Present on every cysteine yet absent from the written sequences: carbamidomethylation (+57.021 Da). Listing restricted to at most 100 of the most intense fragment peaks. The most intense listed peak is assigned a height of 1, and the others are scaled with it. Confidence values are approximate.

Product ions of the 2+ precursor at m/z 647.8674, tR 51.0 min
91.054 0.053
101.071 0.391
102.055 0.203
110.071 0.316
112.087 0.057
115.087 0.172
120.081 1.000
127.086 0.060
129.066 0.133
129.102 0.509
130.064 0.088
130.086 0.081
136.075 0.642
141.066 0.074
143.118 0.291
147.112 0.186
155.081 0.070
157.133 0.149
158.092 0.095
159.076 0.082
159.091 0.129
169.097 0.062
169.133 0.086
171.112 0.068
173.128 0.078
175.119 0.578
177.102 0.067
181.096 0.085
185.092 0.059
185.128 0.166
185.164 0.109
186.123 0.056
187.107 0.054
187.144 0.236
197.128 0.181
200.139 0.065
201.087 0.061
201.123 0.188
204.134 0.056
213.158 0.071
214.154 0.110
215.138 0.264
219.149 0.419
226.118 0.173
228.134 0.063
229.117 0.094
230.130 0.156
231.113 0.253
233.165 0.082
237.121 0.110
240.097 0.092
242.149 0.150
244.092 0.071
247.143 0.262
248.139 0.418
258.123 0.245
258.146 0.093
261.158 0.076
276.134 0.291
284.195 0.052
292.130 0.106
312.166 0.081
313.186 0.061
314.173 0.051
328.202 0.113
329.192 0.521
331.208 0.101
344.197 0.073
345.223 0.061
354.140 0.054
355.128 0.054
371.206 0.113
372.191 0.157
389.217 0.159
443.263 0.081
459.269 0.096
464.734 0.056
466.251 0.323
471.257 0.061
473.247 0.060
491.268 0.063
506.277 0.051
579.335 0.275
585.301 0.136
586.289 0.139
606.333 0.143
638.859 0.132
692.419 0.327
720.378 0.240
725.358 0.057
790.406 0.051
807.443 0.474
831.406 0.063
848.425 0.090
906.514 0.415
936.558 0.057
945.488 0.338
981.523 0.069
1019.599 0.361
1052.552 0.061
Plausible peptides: {"QFIVDIIHPGR": 0.99}
Modified residues: none
Monoisotopic mass: 1293.7194 Da
Matched intensity: 47%
Organism: Phaeodactylum tricornutum
Measured neutral mass: 1293.720 Da
Ion assignments: {"imm. F": 120.081, "y1": 175.119, "y3": 329.192, "y7": 807.443, "a2": 248.139, "y8": 906.514, "a1": 101.071, "y9": 1019.599, "y6": 692.419, "y4": 466.251, "imm. H": 110.071, "b2": 276.134, "y5": 579.335, "b2-H2O": 258.123, "int. DI-CO": 201.123, "b3": 389.217, "b3-NH3": 372.191, "b5-NH3": 586.289, "b5-H2O": 585.301, "parent-H2O^2+": 638.859, "b3-H2O": 371.206, "int. IV-CO": 185.164, "y1-NH3": 158.092, "int. DI": 229.117, "int. FI-CO": 233.165, "y3-NH3": 312.166, "int. FI": 261.158, "int. IV": 213.158, "int. PG": 155.081, "b4-NH3": 471.257, "int. PG-CO": 127.086, "imm. R-NH3": 112.087}
Probable second peptide in the scan: FVITYQQDPQNFQGVR [z=3] - b2 247.143, y3 331.208, y4 459.269, y5 606.333, y6 720.378, y8 945.488

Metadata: The sample is from Phaeodactylum tricornutum. Conditions of this sample: material: cells. The peptides come from proteins digested with trypsin. Instrument = Q Exactive Plus.